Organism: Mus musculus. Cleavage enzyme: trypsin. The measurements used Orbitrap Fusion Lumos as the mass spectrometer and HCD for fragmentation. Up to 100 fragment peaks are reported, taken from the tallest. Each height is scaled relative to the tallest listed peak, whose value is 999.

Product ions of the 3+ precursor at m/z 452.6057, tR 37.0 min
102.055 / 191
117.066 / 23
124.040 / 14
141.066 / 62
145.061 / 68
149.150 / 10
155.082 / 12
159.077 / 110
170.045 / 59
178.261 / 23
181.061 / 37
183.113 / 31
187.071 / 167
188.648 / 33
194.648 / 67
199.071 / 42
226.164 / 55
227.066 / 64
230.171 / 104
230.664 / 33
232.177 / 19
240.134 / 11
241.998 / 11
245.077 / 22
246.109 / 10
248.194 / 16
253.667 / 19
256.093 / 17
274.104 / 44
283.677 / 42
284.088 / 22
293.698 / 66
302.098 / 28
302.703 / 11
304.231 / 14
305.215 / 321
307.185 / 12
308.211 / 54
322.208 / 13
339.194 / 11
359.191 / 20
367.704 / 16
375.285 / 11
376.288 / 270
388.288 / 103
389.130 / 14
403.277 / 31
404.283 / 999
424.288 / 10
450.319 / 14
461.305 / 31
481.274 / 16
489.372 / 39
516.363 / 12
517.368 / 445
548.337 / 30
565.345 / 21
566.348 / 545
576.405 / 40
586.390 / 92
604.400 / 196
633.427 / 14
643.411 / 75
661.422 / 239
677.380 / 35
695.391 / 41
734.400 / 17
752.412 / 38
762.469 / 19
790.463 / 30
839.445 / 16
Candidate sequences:
1) (+304.21)-VLSGEDK(+304.21), 99%
Molecular formula: C47[13C]14H104N10[15N]4O19; Precursor error: -0.0 ppm; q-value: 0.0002; Order not fixed by the main ion series: none
Peak identities: [(404.28, "b1"), (566.35, "y2"), (517.37, "b2"), (305.22, "whole tag"), (376.29, "a1"), (661.42, "b4"), (604.40, "b3"), (102.06, "imm. E"), (187.07, "int(GE)"), (159.08, "int(GE-CO)"), (586.39, "b3-H2O"), (643.41, "b4-H2O"), (145.06, "int(SG)"), (227.07, "int(ED-H2O)"), (226.16, "y1^2+"), (274.10, "int(SGE)"), (283.68, "y2^2+"), (695.39, "y3"), (576.41, "a3"), (489.37, "a2"), (752.41, "y4"), (677.38, "y3-H2O"), (790.46, "b5"), (548.34, "y2-H2O"), (302.10, "int(GED)"), (117.07, "int(SG-CO)"), (284.09, "int(GED-H2O)"), (245.08, "int(ED)"), (762.47, "a5"), (256.09, "int(SGE-H2O)"), (734.40, "y4-H2O"), (839.45, "y5"), (367.70, "y4-H2O^2+"), (389.13, "int(SGED)"), (633.43, "a4"), (339.19, "y3-H2O^2+")]